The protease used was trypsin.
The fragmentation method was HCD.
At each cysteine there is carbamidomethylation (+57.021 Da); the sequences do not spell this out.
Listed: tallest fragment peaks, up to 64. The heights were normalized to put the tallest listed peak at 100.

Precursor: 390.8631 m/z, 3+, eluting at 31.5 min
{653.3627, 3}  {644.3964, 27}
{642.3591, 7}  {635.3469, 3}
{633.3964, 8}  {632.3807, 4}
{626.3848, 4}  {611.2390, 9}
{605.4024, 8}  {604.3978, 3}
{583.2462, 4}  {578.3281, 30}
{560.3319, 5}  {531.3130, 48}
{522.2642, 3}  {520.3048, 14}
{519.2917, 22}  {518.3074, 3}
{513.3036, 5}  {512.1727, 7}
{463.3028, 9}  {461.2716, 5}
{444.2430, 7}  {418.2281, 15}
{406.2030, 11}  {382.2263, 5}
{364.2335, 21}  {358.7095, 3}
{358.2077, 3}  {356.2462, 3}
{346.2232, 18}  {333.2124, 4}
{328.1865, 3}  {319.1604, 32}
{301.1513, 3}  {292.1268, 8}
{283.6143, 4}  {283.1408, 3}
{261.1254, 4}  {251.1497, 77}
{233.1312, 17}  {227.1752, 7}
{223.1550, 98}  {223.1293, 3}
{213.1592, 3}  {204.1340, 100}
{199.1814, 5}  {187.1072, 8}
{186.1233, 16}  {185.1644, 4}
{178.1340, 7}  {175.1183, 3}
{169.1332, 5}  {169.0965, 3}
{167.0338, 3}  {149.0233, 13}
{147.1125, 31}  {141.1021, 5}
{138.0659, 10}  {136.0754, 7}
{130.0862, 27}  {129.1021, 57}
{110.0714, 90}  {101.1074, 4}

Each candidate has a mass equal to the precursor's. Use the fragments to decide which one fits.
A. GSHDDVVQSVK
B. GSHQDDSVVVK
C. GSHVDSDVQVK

Choose A, GSHDDVVQSVK.

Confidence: 99%
Annotation:
  101.11 imm(K)
  110.07 imm(H)
  129.10 y1-H2O
  130.09 y1-NH3
  147.11 y1
  333.21 y3
  444.24 y4-NH3
  461.27 y4
  512.17 b5
  583.25 a6
  611.24 b6
Likely also present: HIIVDGK/2 at m/z 391.23, with y2 204.13, b2 251.15, y3 319.16, b3 364.23, y4 418.23, b4 463.30, y5 531.31, b5 578.33, b6 635.35, y6 644.40